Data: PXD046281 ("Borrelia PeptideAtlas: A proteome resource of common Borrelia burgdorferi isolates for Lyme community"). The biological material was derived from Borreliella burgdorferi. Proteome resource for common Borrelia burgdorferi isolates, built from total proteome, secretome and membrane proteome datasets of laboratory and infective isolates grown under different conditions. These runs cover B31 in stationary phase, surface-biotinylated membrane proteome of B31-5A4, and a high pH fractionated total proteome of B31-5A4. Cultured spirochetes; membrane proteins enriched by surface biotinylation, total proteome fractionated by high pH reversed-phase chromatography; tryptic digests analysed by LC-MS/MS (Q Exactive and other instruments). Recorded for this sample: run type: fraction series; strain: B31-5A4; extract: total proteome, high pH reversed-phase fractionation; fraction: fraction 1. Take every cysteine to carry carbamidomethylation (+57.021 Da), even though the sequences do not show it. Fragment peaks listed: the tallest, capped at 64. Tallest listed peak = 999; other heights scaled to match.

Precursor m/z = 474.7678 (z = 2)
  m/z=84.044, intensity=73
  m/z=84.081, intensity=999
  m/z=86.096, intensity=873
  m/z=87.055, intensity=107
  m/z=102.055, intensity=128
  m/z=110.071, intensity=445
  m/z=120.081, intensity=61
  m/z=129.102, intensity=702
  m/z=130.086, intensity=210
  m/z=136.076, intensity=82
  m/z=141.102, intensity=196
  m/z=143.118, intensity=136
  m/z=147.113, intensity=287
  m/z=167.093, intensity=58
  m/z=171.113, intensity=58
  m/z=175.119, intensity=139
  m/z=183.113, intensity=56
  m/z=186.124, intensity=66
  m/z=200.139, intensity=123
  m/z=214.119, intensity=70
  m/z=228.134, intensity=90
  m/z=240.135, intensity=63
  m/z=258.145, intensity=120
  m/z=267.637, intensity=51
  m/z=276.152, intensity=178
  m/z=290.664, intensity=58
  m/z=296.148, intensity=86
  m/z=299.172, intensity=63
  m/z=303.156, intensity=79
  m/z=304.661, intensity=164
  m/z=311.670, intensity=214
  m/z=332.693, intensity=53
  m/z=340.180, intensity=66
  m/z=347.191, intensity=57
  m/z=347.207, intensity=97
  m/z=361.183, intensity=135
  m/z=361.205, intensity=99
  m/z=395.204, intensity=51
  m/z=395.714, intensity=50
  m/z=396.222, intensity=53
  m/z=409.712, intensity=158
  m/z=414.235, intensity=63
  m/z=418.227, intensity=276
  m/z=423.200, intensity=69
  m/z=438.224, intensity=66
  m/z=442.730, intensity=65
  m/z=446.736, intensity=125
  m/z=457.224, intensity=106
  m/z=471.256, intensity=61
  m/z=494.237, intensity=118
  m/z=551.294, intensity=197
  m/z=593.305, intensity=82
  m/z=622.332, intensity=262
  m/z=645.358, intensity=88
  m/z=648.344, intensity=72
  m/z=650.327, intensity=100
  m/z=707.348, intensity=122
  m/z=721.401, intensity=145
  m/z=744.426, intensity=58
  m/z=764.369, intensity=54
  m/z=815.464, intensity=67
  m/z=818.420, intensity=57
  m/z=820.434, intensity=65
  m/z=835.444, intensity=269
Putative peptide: KGLGM(+15.99)IGEK
P(correct): 90%
Modifications: oxidation on M5
Calculated mass: 947.5110 Da
Mass error: +10.6 ppm
Bonds covered: 6 of 8
Measured neutral mass: 947.521 Da
Identified fragments:
  m/z=84.044, intensity=73, ion=immonium E-18
  m/z=84.081, intensity=999, ion=immonium K-17
  m/z=86.096, intensity=873, ion=immonium L/I
  m/z=87.055, intensity=107, ion=?
  m/z=102.055, intensity=128, ion=immonium E
  m/z=110.071, intensity=445, ion=?
  m/z=120.081, intensity=61, ion=?
  m/z=129.102, intensity=702, ion=y1-18
  m/z=130.086, intensity=210, ion=y1-17
  m/z=136.076, intensity=82, ion=?
  m/z=141.102, intensity=196, ion=?
  m/z=143.118, intensity=136, ion=?
  m/z=147.113, intensity=287, ion=y1
  m/z=167.093, intensity=58, ion=?
  m/z=171.113, intensity=58, ion=?
  m/z=175.119, intensity=139, ion=?
  m/z=183.113, intensity=56, ion=?
  m/z=186.124, intensity=66, ion=b2
  m/z=200.139, intensity=123, ion=?
  m/z=214.119, intensity=70, ion=?
  m/z=228.134, intensity=90, ion=internal GLG
  m/z=240.135, intensity=63, ion=?
  m/z=258.145, intensity=120, ion=y2-18
  m/z=267.637, intensity=51, ion=?
  m/z=276.152, intensity=178, ion=y2
  m/z=290.664, intensity=58, ion=?
  m/z=296.148, intensity=86, ion=?
  m/z=299.172, intensity=63, ion=?
  m/z=303.156, intensity=79, ion=?
  m/z=304.661, intensity=164, ion=?
  m/z=311.670, intensity=214, ion=?
  m/z=332.693, intensity=53, ion=?
  m/z=340.180, intensity=66, ion=?
  m/z=347.191, intensity=57, ion=?
  m/z=347.207, intensity=97, ion=?
  m/z=361.183, intensity=135, ion=?
  m/z=361.205, intensity=99, ion=?
  m/z=395.204, intensity=51, ion=?
  m/z=395.714, intensity=50, ion=?
  m/z=396.222, intensity=53, ion=?
  m/z=409.712, intensity=158, ion=?
  m/z=414.235, intensity=63, ion=?
  m/z=418.227, intensity=276, ion=?
  m/z=423.200, intensity=69, ion=?
  m/z=438.224, intensity=66, ion=?
  m/z=442.730, intensity=65, ion=?
  m/z=446.736, intensity=125, ion=?
  m/z=457.224, intensity=106, ion=?
  m/z=471.256, intensity=61, ion=?
  m/z=494.237, intensity=118, ion=?
  m/z=551.294, intensity=197, ion=?
  m/z=593.305, intensity=82, ion=y5
  m/z=622.332, intensity=262, ion=?
  m/z=645.358, intensity=88, ion=?
  m/z=648.344, intensity=72, ion=?
  m/z=650.327, intensity=100, ion=y6
  m/z=707.348, intensity=122, ion=?
  m/z=721.401, intensity=145, ion=?
  m/z=744.426, intensity=58, ion=?
  m/z=764.369, intensity=54, ion=?
  m/z=815.464, intensity=67, ion=?
  m/z=818.420, intensity=57, ion=?
  m/z=820.434, intensity=65, ion=y8
  m/z=835.444, intensity=269, ion=?